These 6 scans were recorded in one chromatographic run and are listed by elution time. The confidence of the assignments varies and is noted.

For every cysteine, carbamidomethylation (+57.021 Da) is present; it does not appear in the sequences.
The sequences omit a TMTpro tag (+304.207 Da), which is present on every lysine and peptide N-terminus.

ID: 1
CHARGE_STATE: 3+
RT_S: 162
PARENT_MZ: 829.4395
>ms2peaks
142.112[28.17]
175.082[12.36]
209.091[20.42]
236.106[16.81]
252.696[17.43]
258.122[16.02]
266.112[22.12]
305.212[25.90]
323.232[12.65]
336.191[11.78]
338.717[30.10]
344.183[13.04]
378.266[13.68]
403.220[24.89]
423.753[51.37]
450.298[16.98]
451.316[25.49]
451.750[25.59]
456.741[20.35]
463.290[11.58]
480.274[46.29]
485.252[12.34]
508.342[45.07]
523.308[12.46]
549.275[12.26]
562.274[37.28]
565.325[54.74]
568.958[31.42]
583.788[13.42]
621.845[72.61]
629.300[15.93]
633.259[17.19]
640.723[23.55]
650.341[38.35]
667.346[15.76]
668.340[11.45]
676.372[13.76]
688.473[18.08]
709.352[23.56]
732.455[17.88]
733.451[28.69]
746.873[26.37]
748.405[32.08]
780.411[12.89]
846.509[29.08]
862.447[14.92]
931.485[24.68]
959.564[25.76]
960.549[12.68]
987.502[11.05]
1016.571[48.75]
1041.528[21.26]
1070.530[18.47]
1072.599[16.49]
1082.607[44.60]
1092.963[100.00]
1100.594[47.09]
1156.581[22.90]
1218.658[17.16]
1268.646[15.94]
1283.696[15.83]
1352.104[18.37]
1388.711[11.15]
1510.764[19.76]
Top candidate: TGP[+15.9949]P[+15.9949]GPSGISGP[+15.9949]P[+15.9949]GP[+15.9949]P[+15.9949]GPAGK
Confidence: doubtful, 35%
Competing matches: TGPP[+15.9949]GP[+15.9949]SGISGP[+15.9949]P[+15.9949]GP[+15.9949]P[+15.9949]GPAGK - doubtful, 35%
Same sequence; the site is what is uncertain.
Assignments (best match): 451.316 = y1, 508.342 = y2, 338.717 = y4 2+, 733.451 = y5, 846.509 = y6, 423.753 = y6 2+, 959.564 = y7, 480.274 = y7 2+, 1016.571 = y8, 621.845 = y10 2+, 650.341 = y11 2+, 463.290 = b2, 987.502 = b8, 1100.594 = b9, 862.447 = y16-NH3 2+, 378.266 = a1, 1072.599 = a9, 305.212 = intact tag

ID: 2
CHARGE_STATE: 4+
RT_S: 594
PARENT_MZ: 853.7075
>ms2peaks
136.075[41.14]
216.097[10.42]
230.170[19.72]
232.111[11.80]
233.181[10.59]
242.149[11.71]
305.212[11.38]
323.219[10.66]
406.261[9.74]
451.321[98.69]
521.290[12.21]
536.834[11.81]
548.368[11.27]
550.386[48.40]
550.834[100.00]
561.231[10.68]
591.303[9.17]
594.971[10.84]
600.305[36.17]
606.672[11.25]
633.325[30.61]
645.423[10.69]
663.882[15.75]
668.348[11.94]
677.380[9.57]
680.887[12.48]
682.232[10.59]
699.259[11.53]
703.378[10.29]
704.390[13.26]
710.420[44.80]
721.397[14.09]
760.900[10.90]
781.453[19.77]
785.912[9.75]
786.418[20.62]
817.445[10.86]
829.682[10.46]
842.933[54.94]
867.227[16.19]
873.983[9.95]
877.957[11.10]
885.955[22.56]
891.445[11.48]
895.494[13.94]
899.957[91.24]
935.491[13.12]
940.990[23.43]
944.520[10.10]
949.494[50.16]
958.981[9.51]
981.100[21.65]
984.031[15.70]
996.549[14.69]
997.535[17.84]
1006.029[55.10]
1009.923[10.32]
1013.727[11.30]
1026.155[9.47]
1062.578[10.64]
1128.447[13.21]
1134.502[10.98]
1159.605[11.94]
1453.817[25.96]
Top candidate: TDFKPEDENNVLIQYTNACVK as its M+1 isotope
Confidence: confident, 99%
Modified residues: only the fixed ones
Assignments: 451.321 = y1, 550.386 = y2, 710.420 = y3, 781.453 = y4, 895.494 = y5, 996.549 = y6, 1159.605 = y7, 406.261 = b1, 521.290 = b2, 668.348 = b3, 550.834 = b4 2+, 663.882 = b6 2+, 721.397 = b7 2+, 785.912 = b8 2+, 842.933 = b9 2+, 899.957 = b10 2+, 949.494 = b11 2+, 1006.029 = b12 2+, 1062.578 = b13 2+, 891.445 = b10-NH3 2+, 940.990 = b11-NH3 2+, 997.535 = b12-NH3 2+, 216.097 = internal-TN, 242.149 = internal-IQ, 699.259 = internal-PEDENN, 136.075 = Y immonium, 305.212 = intact tag, 786.418 = b8 2+ 13C

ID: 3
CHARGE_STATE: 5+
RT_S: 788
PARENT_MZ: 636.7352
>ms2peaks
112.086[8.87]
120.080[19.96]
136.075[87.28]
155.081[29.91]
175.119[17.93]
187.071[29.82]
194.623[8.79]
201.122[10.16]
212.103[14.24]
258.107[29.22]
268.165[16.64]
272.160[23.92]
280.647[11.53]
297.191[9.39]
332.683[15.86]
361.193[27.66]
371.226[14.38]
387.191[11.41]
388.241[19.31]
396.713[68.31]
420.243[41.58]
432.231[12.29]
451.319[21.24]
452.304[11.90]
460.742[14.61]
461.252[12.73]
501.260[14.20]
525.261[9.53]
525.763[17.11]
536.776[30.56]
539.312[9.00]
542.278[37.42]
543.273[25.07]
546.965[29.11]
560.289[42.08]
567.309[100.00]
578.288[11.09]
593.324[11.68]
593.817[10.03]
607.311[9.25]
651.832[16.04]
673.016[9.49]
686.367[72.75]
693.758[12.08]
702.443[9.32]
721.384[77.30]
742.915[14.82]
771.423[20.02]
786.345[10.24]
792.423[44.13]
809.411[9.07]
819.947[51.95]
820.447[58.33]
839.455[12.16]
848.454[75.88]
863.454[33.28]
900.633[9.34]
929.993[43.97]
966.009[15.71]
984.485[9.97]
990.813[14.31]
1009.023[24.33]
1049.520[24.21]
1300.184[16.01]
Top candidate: DFPGAAGEISAYGPGLVSIAVVQDGDGRR as its M+1 isotope
Confidence: confident, 99%
Modified residues: only the fixed ones
Assignments: 175.119 = y1, 388.241 = y3, 194.623 = y3 2+, 560.289 = y5, 280.647 = y5 2+, 501.260 = y9 2+, 536.776 = y10 2+, 593.324 = y11 2+, 686.367 = y13 2+, 742.915 = y14 2+, 771.423 = y15 2+, 819.947 = y16 2+, 546.965 = y16 3+, 848.454 = y17 2+, 929.993 = y18 2+, 1009.023 = y20 2+, 673.016 = y20 3+, 420.243 = b1, 567.309 = b2, 721.384 = b4, 792.423 = b5, 863.454 = b6, 1049.520 = b8, 542.278 = y5-H2O, 786.345 = y7-NH3, 984.485 = y9-NH3, 839.455 = y17-H2O 2+, 539.312 = a2, 155.081 = internal-PG, 187.071 = internal-GE, 201.122 = internal-IS, 212.103 = internal-GPG, 258.107 = internal-AGE, 268.165 = internal-PGL, 272.160 = internal-ISA, 371.226 = internal-VSIA, 112.086 = R-NH3 immonium, 120.080 = F immonium, 136.075 = Y immonium, 820.447 = y16 2+ 13C

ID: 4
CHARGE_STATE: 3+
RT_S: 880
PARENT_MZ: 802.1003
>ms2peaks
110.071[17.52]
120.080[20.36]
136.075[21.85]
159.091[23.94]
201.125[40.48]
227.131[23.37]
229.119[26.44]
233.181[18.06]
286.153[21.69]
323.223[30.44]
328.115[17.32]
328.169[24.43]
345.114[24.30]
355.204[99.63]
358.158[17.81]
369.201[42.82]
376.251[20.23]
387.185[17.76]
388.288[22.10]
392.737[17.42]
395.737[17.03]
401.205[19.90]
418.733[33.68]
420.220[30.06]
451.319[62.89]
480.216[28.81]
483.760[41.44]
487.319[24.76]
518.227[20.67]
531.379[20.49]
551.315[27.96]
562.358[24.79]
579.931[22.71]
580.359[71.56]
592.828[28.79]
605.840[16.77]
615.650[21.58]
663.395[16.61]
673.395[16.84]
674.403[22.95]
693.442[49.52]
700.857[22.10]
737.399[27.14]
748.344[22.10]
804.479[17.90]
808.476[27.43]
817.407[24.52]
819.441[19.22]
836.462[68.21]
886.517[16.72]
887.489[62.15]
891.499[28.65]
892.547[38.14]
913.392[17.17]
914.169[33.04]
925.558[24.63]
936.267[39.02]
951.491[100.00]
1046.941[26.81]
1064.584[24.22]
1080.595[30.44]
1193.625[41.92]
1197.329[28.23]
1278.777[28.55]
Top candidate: M[+15.9949]VWVDLEMTGLDIEK as its M+1 isotope
Confidence: confident, 99%
Modified residues: oxidation on M1
Assignments: 451.319 = y1, 580.359 = y2, 693.442 = y3, 808.476 = y4, 605.840 = y8 2+, 551.315 = b2, 737.399 = b3, 836.462 = b4, 951.491 = b5, 1064.584 = b6, 1193.625 = b7, 562.358 = y2-H2O, 395.737 = y4-H2O 2+, 487.319 = b2-CH4SO, 673.395 = b3-CH4SO, 887.489 = b5-CH4SO, 358.158 = internal-DLE, 387.185 = internal-TGLD, 159.091 = W immonium, 674.403 = b3-CH4SO 13C

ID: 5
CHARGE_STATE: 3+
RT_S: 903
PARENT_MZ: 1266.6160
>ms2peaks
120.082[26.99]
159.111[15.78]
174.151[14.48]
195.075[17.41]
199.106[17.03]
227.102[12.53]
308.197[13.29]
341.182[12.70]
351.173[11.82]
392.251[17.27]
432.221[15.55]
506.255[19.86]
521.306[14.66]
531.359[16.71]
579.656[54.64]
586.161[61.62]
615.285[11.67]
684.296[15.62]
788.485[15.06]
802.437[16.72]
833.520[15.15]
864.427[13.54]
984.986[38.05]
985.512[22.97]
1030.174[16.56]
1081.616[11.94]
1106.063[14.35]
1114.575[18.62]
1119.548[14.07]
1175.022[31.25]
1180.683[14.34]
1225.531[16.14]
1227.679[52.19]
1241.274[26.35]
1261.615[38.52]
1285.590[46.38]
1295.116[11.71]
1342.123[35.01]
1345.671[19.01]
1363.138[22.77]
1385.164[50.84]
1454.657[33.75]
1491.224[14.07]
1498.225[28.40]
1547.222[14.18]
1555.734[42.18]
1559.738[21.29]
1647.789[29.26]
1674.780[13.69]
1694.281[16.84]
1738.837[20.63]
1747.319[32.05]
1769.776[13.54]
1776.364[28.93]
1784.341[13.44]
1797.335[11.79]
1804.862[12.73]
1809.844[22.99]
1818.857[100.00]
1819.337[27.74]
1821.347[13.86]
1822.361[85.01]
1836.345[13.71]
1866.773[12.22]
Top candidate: SGPAANPEWMRPFSYLECGDLAAGVEALAQER as its M+1 isotope
Confidence: fairly confident, 90%
Modified residues: only the fixed ones
Assignments: 432.221 = y3, 1114.575 = y11, 1227.679 = y12, 1559.738 = y15, 1385.164 = y24 2+, 1498.225 = y26 2+, 1674.780 = y30 2+, 392.251 = b1, 802.437 = b6, 1345.671 = b10, 1119.548 = b17 2+, 1285.590 = b20 2+, 1342.123 = b21 2+, 1491.224 = b25 2+, 1555.734 = b26 2+, 1647.789 = b28 2+, 1747.319 = b30 2+, 1694.281 = y31-H2O 2+, 864.427 = b13-H2O 2+, 1547.222 = b26-NH3 2+, 1738.837 = b30-NH3 2+, 120.082 = F immonium

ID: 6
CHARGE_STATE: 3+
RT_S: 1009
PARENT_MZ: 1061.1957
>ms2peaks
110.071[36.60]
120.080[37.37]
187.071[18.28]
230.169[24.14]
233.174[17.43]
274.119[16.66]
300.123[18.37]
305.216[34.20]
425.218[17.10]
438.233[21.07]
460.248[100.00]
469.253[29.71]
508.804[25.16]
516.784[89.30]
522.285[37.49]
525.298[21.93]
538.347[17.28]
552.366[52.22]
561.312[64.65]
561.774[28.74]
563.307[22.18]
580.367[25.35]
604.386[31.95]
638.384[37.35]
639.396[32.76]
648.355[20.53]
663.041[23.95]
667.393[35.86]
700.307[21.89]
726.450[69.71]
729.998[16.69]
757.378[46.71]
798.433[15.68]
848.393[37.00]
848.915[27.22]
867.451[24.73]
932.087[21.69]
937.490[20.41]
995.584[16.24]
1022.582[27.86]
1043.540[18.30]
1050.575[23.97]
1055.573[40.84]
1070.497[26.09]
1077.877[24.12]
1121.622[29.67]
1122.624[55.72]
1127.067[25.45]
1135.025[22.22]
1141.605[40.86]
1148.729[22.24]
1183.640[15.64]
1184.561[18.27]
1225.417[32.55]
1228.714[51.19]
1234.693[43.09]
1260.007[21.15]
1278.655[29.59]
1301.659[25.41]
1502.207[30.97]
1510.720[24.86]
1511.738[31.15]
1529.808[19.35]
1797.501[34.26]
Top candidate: YGLPDSLAILSEMGEVTDGMMDTK
Confidence: fairly confident, 90%
Modified residues: only the fixed ones
Assignments: 552.366 = y2, 667.393 = y3, 798.433 = y4, 525.298 = b2, 638.384 = b3, 937.490 = b6, 1050.575 = b7, 1121.622 = b8, 1234.693 = b9, 1184.561 = y8-H2O, 1022.582 = a7, 305.216 = intact tag

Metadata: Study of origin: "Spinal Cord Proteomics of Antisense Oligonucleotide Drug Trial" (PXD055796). Sample organism: Homo sapiens. Enzyme: trypsin. How were the spectra acquired? On Orbitrap Astral, using HCD.